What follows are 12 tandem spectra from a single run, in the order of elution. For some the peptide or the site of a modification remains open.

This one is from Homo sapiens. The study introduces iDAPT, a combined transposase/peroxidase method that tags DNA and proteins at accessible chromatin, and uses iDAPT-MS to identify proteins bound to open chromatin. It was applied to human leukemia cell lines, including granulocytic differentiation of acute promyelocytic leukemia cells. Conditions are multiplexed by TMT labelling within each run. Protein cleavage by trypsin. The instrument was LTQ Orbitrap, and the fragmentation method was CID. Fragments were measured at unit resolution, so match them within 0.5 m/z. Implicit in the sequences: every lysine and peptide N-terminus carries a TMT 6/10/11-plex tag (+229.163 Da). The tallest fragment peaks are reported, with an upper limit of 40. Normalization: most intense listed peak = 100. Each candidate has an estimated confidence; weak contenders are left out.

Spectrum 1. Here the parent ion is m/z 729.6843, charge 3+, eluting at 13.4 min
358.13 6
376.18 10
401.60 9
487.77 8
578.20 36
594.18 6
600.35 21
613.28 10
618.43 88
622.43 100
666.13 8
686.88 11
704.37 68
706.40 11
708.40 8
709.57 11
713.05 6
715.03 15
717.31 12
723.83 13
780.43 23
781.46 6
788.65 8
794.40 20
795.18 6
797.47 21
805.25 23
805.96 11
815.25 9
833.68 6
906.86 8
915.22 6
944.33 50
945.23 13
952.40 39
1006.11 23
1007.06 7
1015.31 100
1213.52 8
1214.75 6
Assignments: 376.18 [y1]; 401.60 [y5^2]; 487.77 [y7^2]; 578.20 [y3]; 600.35 [b4]; 613.28 [y10-H2O^2]; 622.43 [y10^2]; 686.88 [y11^2]; 723.83 [precursor-H2O^3]; 794.40 [y14^2]; 805.25 [b15^2]; 815.25 [b7]; 915.22 [y16^2]; 944.33 [b8]; 945.23 [b8 iso1]; 1213.52 [b11]
Best match: AGLESGAEPGDGDSDTTK plus a sodium ion in place of a proton (+21.982 Da), site not determined (0.90)

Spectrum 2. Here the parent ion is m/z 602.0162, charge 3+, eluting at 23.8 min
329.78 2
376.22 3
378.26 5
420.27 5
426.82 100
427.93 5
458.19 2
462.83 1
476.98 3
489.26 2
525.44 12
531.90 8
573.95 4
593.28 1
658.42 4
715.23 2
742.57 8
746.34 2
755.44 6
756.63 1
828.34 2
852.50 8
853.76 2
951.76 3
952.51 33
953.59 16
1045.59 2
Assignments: 376.22 [y1]; 378.26 [y5^2]; 420.27 [b7^2]; 426.82 [y6^2]; 476.98 [b8^2]; 525.44 [b9^2]; 531.90 [y8^2]; 573.95 [b10^2]; 658.42 [y4]; 742.57 [b6]; 755.44 [y5]; 756.63 [y5 iso1]; 852.50 [y6]; 952.51 [b8]; 953.59 [b8 iso1]
Best match: PGEGTAPLPPPGQK (0.90)
Precursor mass error: -1.6 ppm
Intensity explained: 90%
Stretches of unproven order: P1-A6, P11-Q13

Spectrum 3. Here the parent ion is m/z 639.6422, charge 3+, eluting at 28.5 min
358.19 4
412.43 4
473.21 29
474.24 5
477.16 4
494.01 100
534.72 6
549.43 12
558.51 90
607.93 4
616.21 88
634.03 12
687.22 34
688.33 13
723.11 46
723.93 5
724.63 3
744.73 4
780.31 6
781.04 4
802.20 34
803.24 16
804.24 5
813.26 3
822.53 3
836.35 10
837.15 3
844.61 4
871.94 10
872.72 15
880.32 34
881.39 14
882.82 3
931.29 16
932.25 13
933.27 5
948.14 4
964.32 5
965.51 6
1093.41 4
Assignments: no ion series assigned
Best match: none found

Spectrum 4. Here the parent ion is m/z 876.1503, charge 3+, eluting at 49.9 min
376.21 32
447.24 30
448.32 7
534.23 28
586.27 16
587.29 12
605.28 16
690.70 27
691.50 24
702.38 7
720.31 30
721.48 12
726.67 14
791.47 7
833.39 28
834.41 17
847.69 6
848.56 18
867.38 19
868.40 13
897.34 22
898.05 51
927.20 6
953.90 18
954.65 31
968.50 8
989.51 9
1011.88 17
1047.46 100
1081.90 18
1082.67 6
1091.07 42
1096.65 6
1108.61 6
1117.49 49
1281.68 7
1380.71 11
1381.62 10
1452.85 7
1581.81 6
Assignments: 376.21 [y1]; 447.24 [y2]; 448.32 [y2 iso1]; 534.23 [y3]; 586.27 [b4]; 605.28 [y4]; 690.70 [b12^2]; 702.38 [y5-H2O]; 720.31 [y5]; 721.48 [y5 iso1]; 726.67 [b13^2]; 833.39 [y6]; 834.41 [y6 iso1]; 847.69 [b16^2]; 867.38 [b7]; 868.40 [b7 iso1]; 897.34 [b17^2]; 953.90 [b18^2]; 968.50 [b8]; 989.51 [y8]; 1011.88 [b19^2 or y19-H2O^2]; 1047.46 [b20^2]; 1091.07 [b21^2 or y21-H2O^2]; 1096.65 [b9]; 1117.49 [b22-H2O^2]; 1281.68 [b11]; 1380.71 [b12]; 1381.62 [b12 iso1]
Best match: PTSAPAITQGQVAEGGVLDASAK (0.99)
Precursor mass error: -3.4 ppm
Intensity explained: 76%
Stretches of unproven order: P1-A4, P5-I7, G10-Q11, E14-G15

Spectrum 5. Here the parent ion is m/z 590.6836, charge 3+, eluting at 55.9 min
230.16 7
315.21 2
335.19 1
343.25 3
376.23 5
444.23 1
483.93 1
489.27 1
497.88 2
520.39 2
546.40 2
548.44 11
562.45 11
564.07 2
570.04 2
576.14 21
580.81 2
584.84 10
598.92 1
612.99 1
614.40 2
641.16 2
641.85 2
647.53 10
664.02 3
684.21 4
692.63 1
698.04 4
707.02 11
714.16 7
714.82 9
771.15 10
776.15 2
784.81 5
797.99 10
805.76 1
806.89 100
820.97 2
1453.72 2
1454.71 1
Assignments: 343.25 [b1]; 376.23 [y1]; 546.40 [y3]; 562.45 [b8^2]; 584.84 [precursor-H2O^3]; 614.40 [y9^2]; 647.53 [y4]; 664.02 [y10^2]; 698.04 [b11^2]; 714.82 [y11^2]
Best match: LTVTSLQETGLK, carrying a sodium ion in place of a proton (+21.982 Da) at an undetermined site (0.90)

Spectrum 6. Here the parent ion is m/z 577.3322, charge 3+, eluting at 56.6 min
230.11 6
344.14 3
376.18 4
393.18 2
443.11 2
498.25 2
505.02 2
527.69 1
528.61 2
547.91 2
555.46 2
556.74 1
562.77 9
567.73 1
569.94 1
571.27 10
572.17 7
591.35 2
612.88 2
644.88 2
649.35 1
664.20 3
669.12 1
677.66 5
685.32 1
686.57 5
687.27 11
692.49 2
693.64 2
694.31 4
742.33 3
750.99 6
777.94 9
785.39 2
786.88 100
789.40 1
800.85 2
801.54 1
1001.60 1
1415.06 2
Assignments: no ion series assigned
Best match: none found

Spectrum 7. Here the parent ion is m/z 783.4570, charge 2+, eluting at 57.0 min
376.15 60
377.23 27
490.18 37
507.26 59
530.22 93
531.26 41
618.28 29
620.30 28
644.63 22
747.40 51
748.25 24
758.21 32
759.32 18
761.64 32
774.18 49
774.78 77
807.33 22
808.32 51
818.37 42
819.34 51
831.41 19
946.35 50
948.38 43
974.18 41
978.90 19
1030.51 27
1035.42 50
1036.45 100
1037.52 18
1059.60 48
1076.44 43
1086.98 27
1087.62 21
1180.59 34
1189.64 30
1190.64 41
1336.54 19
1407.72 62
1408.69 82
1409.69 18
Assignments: 376.15 [y1]; 490.18 [b2]; 507.26 [y2]; 618.28 [b3]; 620.30 [y3]; 747.40 [b4]; 774.78 [precursor-H2O^2]; 818.37 [b5]; 819.34 [y5]; 946.35 [b6]; 948.38 [y6]; 1059.60 [b7]; 1076.44 [y7]; 1189.64 [y8]; 1190.64 [b8]
Best match: FLQEAQIMK (0.99)
Precursor mass error: -3.7 ppm
Intensity explained: 42%
Stretches of unproven order: none

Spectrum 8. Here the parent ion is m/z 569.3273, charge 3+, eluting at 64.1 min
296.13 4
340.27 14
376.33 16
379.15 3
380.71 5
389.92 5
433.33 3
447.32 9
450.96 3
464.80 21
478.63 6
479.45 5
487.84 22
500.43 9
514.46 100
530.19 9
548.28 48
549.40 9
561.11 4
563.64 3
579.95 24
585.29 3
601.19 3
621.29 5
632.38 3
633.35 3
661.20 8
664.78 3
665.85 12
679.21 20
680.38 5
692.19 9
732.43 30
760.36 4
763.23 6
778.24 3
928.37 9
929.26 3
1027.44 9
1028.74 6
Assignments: 340.27 [y4^2]; 376.33 [y1]; 389.92 [y5^2]; 433.33 [y2]; 464.80 [b6^2]; 487.84 [y7^2]; 514.46 [b7^2]; 530.19 [y3-H2O]; 548.28 [y3]; 549.40 [y3 iso1]; 561.11 [y8^2]; 579.95 [b8^2]; 585.29 [b3]; 661.20 [y4-H2O]; 665.85 [b10^2]; 679.21 [y4]; 680.38 [y4 iso1]; 732.43 [b4]; 778.24 [y5]; 928.37 [b6]; 929.26 [b6 iso1]; 1027.44 [b7]
Best match: NQLFPVVMN[Deamidated]GK (0.98)
Precursor mass error: -2.2 ppm
Intensity explained: 81%
Stretches of unproven order: N1-L3, P5-V6

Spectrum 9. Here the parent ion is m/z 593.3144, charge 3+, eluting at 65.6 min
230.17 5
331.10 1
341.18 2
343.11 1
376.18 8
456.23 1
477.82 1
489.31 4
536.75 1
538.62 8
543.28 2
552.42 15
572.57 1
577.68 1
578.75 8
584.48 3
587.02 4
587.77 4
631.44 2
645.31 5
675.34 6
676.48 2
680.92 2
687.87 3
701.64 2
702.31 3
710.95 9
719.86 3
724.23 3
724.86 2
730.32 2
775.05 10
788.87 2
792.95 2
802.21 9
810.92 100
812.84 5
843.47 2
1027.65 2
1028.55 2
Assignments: 376.18 [y1]; 489.31 [y2]; 552.42 [b8^2]; 645.31 [b9^2]; 701.64 [b10^2]; 724.23 [y10^2]
Best match: TSFQMAGEWLK + a sodium ion in place of a proton (+21.982 Da) (site open) (0.40)

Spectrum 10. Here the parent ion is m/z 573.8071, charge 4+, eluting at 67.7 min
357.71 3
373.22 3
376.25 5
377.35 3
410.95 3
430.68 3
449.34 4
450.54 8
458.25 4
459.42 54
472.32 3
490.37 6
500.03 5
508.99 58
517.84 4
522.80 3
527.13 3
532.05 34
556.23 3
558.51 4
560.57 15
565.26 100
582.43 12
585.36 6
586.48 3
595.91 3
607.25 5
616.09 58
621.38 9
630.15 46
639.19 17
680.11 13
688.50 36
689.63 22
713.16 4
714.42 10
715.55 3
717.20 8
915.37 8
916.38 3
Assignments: 373.22 [y5^2]; 376.25 [y1]; 430.68 [y6^2]; 459.42 [y7^2]; 490.37 [y2]; 508.99 [y8^2]; 565.26 [y9^2]; 582.43 [b8^2]; 585.36 [b3]; 616.09 [y10^2]; 639.19 [b9^2]; 688.50 [b10^2]; 714.42 [b4]; 715.55 [b4 iso1]
Best match: ELLESNFTLVGDDGT[Dehydrated]NK (0.80) / ELLESNFTLVGDD[Dehydrated]GTNK (0.10)
Positional isomers that this scan does not fully resolve.

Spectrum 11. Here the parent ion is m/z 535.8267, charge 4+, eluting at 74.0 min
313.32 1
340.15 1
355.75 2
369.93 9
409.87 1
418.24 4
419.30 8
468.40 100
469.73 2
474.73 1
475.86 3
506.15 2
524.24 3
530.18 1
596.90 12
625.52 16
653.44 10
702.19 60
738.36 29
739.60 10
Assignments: 369.93 [b5^2]; 418.24 [b6^2]; 419.30 [y5^2]; 468.40 [y10^3]; 475.86 [y6^2]; 506.15 [y11^3]; 596.90 [y8^2]; 625.52 [b4]; 653.44 [y9^2]; 702.19 [y10^2]; 738.36 [b5]
Best match: PSPNIPIELIPHINK (0.90)
Precursor mass error: -2.1 ppm
Intensity explained: 91%
Stretches of unproven order: P1-N4, E8-L9, P11-K15

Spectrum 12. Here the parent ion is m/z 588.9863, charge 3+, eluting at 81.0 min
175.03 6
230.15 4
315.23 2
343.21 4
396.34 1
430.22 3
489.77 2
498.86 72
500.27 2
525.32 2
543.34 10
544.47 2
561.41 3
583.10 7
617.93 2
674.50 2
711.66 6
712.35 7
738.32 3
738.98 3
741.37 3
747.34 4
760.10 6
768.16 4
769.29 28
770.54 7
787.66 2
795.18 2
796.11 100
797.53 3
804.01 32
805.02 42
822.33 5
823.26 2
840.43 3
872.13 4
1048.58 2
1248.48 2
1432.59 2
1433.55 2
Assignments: no ion series assigned
Best match: unknown